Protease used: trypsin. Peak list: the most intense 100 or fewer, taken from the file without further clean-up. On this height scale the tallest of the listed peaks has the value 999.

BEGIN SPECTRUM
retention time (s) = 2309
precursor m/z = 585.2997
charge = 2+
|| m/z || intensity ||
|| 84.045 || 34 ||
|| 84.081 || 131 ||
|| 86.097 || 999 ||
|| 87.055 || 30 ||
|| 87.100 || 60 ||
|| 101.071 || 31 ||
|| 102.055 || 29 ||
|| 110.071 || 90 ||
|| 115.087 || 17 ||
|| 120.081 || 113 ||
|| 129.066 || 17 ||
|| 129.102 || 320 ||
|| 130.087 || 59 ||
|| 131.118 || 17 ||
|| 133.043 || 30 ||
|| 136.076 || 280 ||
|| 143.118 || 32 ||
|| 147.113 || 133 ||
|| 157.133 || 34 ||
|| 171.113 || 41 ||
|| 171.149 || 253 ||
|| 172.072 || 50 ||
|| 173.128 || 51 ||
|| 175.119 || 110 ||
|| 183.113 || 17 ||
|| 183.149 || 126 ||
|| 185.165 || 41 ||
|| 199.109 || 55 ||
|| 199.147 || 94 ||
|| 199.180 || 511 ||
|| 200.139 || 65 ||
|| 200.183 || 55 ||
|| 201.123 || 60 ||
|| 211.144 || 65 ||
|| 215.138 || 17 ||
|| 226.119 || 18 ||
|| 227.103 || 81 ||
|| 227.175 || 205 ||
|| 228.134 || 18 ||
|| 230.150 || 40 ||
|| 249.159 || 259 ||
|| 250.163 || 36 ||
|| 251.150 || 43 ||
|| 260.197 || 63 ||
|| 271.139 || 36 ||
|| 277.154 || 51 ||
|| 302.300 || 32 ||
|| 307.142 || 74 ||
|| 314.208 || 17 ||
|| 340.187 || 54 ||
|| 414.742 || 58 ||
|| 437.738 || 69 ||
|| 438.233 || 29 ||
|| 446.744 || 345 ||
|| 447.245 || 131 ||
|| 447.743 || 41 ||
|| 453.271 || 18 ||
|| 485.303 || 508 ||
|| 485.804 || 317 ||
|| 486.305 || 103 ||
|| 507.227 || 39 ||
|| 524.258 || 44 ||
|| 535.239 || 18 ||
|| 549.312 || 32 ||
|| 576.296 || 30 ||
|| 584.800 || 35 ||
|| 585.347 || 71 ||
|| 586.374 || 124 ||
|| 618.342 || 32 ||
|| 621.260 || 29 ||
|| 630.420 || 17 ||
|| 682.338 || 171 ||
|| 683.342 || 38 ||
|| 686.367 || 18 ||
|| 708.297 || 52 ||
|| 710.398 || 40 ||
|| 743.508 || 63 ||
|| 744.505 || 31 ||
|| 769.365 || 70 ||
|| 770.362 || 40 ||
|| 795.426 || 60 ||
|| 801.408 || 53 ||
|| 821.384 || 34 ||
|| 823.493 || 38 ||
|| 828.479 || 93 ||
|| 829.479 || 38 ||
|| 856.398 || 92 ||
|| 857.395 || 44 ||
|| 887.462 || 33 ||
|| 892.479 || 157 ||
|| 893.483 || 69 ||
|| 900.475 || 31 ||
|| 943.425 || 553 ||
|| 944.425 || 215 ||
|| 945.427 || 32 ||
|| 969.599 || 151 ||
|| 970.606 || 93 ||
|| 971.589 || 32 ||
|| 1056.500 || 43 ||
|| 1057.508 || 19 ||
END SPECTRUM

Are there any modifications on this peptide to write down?
The answer is no.

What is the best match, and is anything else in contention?
LLSSSSAYWR
Probability: 99%
Competing matches: nothing close

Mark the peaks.
86.10 [imm. L/I] | 87.10 [imm. L/I+i] | 136.08 [imm. Y] | 175.12 [y1] | 199.18 [a2] | 200.18 [a2+i] | 227.18 [b2] | 314.21 [b3] | 507.23 [y3-NH3] | 524.26 [y3] | 576.30 [prec-H2O^2] | 682.34 [y5] | 683.34 [y5+i] | 769.37 [y6] | 770.36 [y6+i] | 856.40 [y7] | 857.40 [y7+i] | 943.43 [y8] | 944.43 [y8+i] | 945.43 [y8+2i] | 1056.50 [y9] | 1057.51 [y9+i]

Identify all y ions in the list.
y1, y3, y5, y6, y7, y8 and y9.

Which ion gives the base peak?
Ion: imm. L/I. m/z: 86.097. Corresponds to the immonium ion of leucine or isoleucine.

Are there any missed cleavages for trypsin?
Missed sites: 0.